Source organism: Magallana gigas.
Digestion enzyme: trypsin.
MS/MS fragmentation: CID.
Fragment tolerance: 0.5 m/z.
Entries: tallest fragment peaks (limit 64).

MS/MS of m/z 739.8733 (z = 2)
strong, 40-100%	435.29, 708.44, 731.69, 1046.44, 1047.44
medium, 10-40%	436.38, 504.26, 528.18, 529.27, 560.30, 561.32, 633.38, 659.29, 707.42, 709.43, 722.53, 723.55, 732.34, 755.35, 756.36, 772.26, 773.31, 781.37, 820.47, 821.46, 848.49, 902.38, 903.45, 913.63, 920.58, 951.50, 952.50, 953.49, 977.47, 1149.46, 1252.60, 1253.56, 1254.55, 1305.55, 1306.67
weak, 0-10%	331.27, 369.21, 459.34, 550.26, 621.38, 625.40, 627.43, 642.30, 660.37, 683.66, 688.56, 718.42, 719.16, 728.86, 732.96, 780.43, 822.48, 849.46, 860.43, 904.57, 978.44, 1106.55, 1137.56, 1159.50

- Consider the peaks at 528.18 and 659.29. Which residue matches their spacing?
  The match is methionine (M): gap 131.11, residue mass 131.04.

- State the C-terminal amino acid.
  Arginine, written R.

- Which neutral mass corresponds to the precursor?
  With 1.00728 as the proton mass, (m/z − 1.00728) × 2 = 1477.732 Da.

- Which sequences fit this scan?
  NIDNAMLFTQGVR
Reliability: 99%

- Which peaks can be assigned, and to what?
  y3 at 331.27 | y4 at 459.34 | b5 at 528.18 | y5 at 560.30 | b6-NH3 at 642.30 | b6 at 659.29 | y6 at 707.42 | precursor-NH3^2 at 731.69 | b7-NH3 at 755.35 | b7 at 772.26 | y7 at 820.47 | b8-NH3 at 902.38 | y8 at 951.50

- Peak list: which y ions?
  y3, y4, y5, y6, y7 and y8.

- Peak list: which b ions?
  b5, b6 and b7.